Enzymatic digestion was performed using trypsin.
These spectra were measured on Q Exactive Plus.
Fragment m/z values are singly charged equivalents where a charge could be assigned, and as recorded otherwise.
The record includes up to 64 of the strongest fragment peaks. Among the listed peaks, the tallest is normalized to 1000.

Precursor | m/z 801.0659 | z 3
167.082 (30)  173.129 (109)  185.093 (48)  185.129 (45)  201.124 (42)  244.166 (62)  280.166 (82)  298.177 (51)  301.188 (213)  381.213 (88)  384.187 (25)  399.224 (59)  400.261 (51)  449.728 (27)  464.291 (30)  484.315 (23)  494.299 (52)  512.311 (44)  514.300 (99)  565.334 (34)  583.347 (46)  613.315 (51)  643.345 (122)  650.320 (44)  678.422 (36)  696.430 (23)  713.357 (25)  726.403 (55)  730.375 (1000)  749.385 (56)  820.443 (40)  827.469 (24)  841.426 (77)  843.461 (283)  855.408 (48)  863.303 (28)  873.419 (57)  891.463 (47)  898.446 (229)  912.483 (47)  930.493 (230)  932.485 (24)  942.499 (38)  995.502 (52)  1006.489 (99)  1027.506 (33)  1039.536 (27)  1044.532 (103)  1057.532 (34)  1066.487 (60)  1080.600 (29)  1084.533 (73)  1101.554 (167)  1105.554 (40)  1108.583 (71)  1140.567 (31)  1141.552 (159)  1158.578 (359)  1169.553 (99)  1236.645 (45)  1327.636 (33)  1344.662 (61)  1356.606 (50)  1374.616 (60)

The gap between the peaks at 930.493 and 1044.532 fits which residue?
Peak-to-peak difference 114.039; matches asparagine (N), residue mass 114.043.

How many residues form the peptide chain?
24 residues long.

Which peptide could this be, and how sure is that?
LAPSLTLGC(+57.02)GSWGGNSISENVGPK
Confidence: 0.99

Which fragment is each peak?
167.082 internal PS-H2O | 173.129 internal SL-CO | 185.093 internal PS | 185.129 b(2) | 201.124 internal SL | 244.166 y(2) | 280.166 internal PSL-H2O | 298.177 internal PSL | 301.188 y(3) | 399.224 internal PSLT | 400.261 y(4) | 464.291 b(5)-H2O | 512.311 internal PSLTL | 514.300 y(5) | 565.334 b(6)-H2O | 583.347 b(6) | 643.345 y(6) | 678.422 b(7)-H2O | 696.430 b(7) | 730.375 y(7) | 843.461 y(8) | 912.483 y(9)-H2O | 930.493 y(9) | 1027.506 y(10)-NH3 | 1039.536 b(11)-H2O | 1044.532 y(10) | 1057.532 b(11) | 1084.533 y(11)-NH3 | 1101.554 y(11) | 1140.567 y(12)-H2O | 1141.552 y(12)-NH3 | 1158.578 y(12) | 1327.636 y(13)-NH3 | 1344.662 y(13)